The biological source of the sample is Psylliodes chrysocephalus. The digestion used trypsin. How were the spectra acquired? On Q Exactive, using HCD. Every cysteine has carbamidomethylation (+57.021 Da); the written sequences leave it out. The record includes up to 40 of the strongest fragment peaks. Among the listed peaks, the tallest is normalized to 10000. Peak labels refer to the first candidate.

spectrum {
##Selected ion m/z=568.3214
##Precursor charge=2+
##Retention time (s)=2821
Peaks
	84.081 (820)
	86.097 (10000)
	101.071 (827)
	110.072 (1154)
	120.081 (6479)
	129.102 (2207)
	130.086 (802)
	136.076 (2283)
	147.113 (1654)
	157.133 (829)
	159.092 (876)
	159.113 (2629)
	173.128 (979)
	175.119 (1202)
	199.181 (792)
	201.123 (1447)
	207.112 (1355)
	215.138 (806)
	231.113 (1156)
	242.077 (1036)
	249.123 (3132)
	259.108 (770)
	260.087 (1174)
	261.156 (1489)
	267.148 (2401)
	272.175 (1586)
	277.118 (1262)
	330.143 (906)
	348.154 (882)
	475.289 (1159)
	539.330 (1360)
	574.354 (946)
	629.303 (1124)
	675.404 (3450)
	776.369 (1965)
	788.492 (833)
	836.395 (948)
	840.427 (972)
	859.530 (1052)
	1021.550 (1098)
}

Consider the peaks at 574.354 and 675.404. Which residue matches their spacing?
A residue mass of 101.048, that of threonine (T), matches the observed gap of 101.050.

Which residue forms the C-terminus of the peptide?
Lysine, symbol K.

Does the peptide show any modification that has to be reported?
No, nothing to report.

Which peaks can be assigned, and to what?
84.081: imm(K-NH3), 86.097: imm(L/I), 120.081: imm(F), 129.102: y1-H2O, 130.086: y1-NH3, 147.113: y1, 173.128: internal TV-CO, 201.123: internal TV, 215.138: internal IT, 249.123: a2, 259.108: b2-H2O, 261.156: y2, 277.118: b2, 330.143: b3-H2O, 348.154: b3, 475.289: y4, 574.354: y5, 675.404: y6, 788.492: y7, 859.530: y8

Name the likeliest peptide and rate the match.
EFAITVTINK
Chance of being right: 99%